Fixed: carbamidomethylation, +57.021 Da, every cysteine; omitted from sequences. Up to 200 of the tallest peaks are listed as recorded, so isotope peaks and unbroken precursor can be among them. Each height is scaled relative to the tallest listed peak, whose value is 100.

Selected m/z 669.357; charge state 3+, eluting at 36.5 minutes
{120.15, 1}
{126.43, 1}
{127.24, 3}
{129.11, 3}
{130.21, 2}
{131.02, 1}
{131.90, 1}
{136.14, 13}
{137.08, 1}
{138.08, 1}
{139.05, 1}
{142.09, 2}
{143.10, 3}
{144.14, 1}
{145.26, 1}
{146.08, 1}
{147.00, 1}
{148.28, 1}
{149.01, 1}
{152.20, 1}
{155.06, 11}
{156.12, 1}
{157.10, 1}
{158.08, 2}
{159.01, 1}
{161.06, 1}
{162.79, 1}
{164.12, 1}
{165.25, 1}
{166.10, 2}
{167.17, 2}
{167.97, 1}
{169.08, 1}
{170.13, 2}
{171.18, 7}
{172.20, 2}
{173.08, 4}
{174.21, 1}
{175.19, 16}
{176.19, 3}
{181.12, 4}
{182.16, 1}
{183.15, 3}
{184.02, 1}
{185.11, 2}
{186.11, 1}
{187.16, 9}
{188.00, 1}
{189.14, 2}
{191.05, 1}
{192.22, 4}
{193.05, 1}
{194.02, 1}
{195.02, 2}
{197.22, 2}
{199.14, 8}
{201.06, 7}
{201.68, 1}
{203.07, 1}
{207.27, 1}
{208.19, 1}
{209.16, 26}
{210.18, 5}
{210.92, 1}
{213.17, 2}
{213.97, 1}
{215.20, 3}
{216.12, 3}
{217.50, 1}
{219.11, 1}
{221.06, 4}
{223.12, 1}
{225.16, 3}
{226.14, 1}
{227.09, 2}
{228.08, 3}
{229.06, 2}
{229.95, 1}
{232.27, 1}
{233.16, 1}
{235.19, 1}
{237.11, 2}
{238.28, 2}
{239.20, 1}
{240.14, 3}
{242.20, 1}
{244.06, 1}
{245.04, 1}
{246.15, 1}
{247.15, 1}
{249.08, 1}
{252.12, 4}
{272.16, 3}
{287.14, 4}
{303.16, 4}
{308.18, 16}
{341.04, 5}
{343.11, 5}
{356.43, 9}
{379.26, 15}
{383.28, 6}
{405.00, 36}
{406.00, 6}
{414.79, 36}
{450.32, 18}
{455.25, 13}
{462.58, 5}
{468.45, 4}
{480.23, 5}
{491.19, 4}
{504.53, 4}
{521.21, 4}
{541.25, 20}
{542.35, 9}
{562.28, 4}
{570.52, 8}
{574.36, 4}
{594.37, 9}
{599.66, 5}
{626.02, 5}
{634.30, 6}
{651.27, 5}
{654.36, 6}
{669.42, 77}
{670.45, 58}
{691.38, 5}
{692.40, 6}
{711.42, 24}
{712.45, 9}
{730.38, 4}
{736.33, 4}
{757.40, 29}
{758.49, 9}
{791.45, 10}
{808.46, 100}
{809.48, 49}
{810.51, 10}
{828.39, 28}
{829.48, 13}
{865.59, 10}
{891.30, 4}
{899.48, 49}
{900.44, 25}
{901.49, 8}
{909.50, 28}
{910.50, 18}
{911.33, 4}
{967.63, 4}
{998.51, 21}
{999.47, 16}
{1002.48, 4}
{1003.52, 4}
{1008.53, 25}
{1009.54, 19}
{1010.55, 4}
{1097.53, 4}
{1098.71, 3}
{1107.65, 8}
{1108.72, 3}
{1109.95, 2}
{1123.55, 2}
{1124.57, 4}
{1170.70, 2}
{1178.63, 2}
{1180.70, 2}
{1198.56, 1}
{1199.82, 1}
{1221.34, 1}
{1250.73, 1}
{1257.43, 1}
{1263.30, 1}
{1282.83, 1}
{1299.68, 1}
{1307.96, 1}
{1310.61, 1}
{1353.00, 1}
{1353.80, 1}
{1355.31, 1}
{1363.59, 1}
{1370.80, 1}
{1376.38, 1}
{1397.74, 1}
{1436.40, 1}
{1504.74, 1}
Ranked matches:
1. AHVATGGYAAVVTPGIGTAHR	99%
PTMs: none | Chemical formula: C88H140N28O26 | Theoretical neutral mass: 2005.0494 Da | Cleavages seen: 16 of 20
Peaks accounted for: 175.19 is y(1) | 383.28 is y(3) | 541.25 is y(5) | 654.36 is y(6) | 711.42 is y(7) | 356.43 is y(7)++ | 808.46 is y(8) | 405.00 is y(8)++ | 909.50 is y(9) | 455.25 is y(9)++ | 1008.53 is y(10) | 1107.65 is y(11) | 209.16 is b(2) | 308.18 is b(3) | 379.26 is b(4) | 480.23 is b(5) | 594.37 is b(7) | 757.40 is b(8) | 828.39 is b(9) | 414.79 is b(9)++ | 450.32 is b(10)++ | 998.51 is b(11) | 1097.53 is b(12) | 158.08 is y(1)-NH3 | 791.45 is y(8)-NH3 | 181.12 is a(2) | 899.48 is b(10) or y(19)++ | 136.14 is imm(Y) | 542.35 is y(5) M+1 | 712.45 is y(7) M+1 | 758.49 is b(8) M+1 | 809.48 is y(8) M+1 | 829.48 is b(9) M+1 | 910.50 is y(9) M+1 | 999.47 is b(11) M+1 | 1009.54 is y(10) M+1 | 1098.71 is b(12) M+1 | 1108.72 is y(11) M+1

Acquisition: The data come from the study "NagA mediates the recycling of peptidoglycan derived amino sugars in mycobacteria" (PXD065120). Sample from Mycolicibacterium smegmatis. Experimental condition: material: whole cells; medium: Middlebrook 7H9; time: mid-exponential phase (OD600 0.8); genotype: wild type. The peptides result from digestion with trypsin. The experiment used Orbitrap Fusion as its mass spectrometer. Low-resolution MS/MS; allow 0.5 m/z on fragment masses.